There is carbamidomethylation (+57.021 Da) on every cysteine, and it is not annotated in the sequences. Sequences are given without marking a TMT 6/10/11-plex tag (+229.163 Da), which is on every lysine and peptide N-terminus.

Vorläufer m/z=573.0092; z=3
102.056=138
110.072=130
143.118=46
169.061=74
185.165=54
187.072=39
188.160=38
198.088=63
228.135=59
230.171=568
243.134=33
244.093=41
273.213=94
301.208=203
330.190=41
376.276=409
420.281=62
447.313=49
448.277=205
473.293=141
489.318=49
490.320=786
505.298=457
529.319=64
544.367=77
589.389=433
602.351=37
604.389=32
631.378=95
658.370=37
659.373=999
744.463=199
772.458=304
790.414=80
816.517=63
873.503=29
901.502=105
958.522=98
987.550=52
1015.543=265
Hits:
1. AFGPGLEGGLVNK	confident
Precursor mass error: +4.8 ppm | Matched intensity: 89% | Bonds covered: 12 of 12 | From protein: Filamin-C (Flnc, Q8VHX6) | Observed mass: 1716.006 Da | Stretches of unproven order: none
Explained peaks:
102.056=138 immonium E
110.072=130 ?
143.118=46 ?
169.061=74 internal EG-H2O
185.165=54 ?
187.072=39 internal EG
188.160=38 ?
198.088=63 ?
228.135=59 internal GGL
230.171=568 whole tag
243.134=33 internal LE
244.093=41 internal EGG
273.213=94 a(1)+
301.208=203 b(1)+
330.190=41 ?
376.276=409 y(1)+
420.281=62 a(2)+
447.313=49 ?
448.277=205 b(2)+
473.293=141 y(2)-NH3+
489.318=49 ?
490.320=786 y(2)+
505.298=457 b(3)+
529.319=64 ?
544.367=77 ?
589.389=433 y(3)+
602.351=37 b(4)+
604.389=32 ?
631.378=95 a(5)+
658.370=37 ?
659.373=999 b(5)+
744.463=199 a(6)+
772.458=304 b(6)+
790.414=80 ?
816.517=63 y(6)+
873.503=29 a(7)+
901.502=105 b(7)+
958.522=98 b(8)+
987.550=52 a(9)+
1015.543=265 b(9)+

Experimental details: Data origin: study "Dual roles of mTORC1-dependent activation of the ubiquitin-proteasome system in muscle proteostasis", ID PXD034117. The sample is from Mus musculus. Sample conditions: material: skeletal muscle. Enzymatic digestion was performed using trypsin. The mass spectrometer was Q Exactive HF.